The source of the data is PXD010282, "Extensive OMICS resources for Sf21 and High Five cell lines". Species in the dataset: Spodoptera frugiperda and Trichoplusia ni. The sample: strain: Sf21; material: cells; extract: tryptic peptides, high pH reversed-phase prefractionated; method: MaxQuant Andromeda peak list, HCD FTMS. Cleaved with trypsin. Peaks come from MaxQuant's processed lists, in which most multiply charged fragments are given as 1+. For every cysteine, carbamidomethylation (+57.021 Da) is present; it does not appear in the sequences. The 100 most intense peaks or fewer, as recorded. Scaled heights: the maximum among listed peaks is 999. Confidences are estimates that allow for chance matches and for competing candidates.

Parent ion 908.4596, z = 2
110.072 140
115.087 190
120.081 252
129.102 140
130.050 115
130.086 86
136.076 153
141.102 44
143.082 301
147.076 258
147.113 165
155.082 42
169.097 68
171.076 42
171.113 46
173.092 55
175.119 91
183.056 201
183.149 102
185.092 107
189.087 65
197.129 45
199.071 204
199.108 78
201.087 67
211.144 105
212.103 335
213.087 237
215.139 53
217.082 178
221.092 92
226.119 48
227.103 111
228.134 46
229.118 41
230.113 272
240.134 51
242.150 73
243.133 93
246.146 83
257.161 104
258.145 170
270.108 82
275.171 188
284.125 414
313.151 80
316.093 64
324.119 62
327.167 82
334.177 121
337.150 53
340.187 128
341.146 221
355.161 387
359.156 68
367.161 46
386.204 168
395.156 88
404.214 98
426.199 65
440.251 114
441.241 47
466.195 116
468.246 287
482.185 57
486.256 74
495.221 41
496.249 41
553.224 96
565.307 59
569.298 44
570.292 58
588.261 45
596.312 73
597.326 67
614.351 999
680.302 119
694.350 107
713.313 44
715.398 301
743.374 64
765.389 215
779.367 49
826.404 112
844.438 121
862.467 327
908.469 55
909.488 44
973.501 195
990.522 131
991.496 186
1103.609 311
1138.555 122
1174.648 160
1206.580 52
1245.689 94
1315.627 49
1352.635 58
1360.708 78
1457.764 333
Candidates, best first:
1) AASEPDAALQFTPLEQK (0.99)
Modifications: none
Mass error: -0.2 ppm
Share of listed intensity explained: 65%
Cleavages seen: 14 of 16
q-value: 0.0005
Neutral mass: 1814.905 Da
Residues whose order the peaks leave open: P13-L14
Ions assigned: a2 = 115.087; imm F = 120.081; y1-H2O = 129.102; y1-NH3 = 130.086; b2 = 143.082; y1 = 147.113; internal-TP-CO = 171.113; internal-PL-CO = 183.149; internal-PD-CO = 185.092; internal-SE-CO = 189.087; internal-SE-H2O = 199.071; internal-TP = 199.108; internal-PL = 211.144; b3-H2O = 212.103; internal-PD = 213.087; internal-LE-CO = 215.139; internal-SE = 217.082; internal-EP = 227.103; b3 = 230.113; internal-LQ = 242.150; internal-LE = 243.133; y2-H2O = 257.161; y2-NH3 = 258.145; y2 = 275.171; internal-PDA = 284.125; internal-PLE = 340.187; b4-H2O = 341.146; internal-PDAA = 355.161; b4 = 359.156; y3-H2O = 386.204; y3 = 404.214; internal-PLEQ = 468.246; b6-H2O = 553.224; y5-NH3 = 597.326; y5 = 614.351; b8 = 713.313; y6 = 715.398; y7 = 862.467; y8-NH3 = 973.501; y8 = 990.522; y9 = 1103.609; y10 = 1174.648; y11 = 1245.689; y12 = 1360.708; y13 = 1457.764